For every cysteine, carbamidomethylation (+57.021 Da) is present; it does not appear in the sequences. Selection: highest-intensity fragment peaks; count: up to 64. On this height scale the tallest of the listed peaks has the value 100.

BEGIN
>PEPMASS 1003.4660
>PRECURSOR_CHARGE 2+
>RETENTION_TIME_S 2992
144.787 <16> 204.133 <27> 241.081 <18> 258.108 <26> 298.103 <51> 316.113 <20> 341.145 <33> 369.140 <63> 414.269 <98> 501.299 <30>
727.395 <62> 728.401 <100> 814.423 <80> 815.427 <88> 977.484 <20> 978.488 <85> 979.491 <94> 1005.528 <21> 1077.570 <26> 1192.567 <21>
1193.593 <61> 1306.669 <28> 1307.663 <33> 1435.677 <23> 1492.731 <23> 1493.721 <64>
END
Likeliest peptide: EEGAEGELDVYSPESPLGK
Est. probability: 90%
Modified residues: none
Formula: C86H132N20O35
Error: +0.5 ppm
Explained intensity: 41%
Bonds covered: 7 of 18
Protein match: Transcription elongation factor GreA (greA, A0A9R0P5M4)
Protein positions: 114-132
Taxon: Amycolatopsis mediterranei
Order not shown by the fragments: E1-G3, A4-V10, P13-E14, P16-L17, G18-K19
Peak assignments: 204.133 is y2 | 414.269 is y4 | 501.299 is y5 | 727.395 is y7 | 814.423 is y8 | 977.484 is y9 | 316.113 is b3 | 241.081 is b2-H2O | 298.103 is b3-H2O | 369.140 is b4-H2O | 258.108 is internal EGA

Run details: The origin of the sample is Amycolatopsis mediterranei S699. Experimental condition: material: cells. For digestion, trypsin was used. Data acquired on Q Exactive.